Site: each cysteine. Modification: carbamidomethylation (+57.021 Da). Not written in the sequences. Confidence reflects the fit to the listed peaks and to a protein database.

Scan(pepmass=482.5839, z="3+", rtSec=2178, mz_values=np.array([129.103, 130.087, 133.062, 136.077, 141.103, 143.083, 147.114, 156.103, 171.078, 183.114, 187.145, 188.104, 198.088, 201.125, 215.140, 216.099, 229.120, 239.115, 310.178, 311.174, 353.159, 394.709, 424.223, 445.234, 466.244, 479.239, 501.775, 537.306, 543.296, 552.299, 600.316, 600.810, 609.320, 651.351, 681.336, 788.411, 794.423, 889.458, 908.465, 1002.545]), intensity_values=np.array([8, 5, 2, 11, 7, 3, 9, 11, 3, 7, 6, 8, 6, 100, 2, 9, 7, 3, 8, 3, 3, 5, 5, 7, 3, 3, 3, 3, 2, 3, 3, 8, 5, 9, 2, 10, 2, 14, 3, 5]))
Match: DINTLTHNINYK
ID confidence: 99%
Mods: none
Order taken from the database: D1-I2
Labelled peaks:
- y1-H2O, 129.10
- y1-NH3, 130.09
- Imm-Y, 136.08
- y1, 147.11
- int. TL-CO, 187.15
- int. NT-CO, 188.10
- int. NT-H2O, 198.09
- a2, 201.13
- int. TL, 215.14
- int. NT, 216.10
- b2, 229.12
- int. TH, 239.12
- y2, 310.18
- int. THN, 353.16
- y6++, 394.71
- y3, 424.22
- y7++, 445.23
- int. LTHN, 466.24
- int. HNIN, 479.24
- y8++, 501.78
- y4, 537.31
- y9-H2O++, 543.30
- y9++, 552.30
- y10-H2O++, 600.32
- y10-NH3++, 600.81
- y10++, 609.32
- y5, 651.35
- y6, 788.41
- y7, 889.46
- y8, 1002.55

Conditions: The proteins were cleaved with trypsin. The instrument in this experiment was Orbitrap Exploris 480; ions were fragmented by HCD.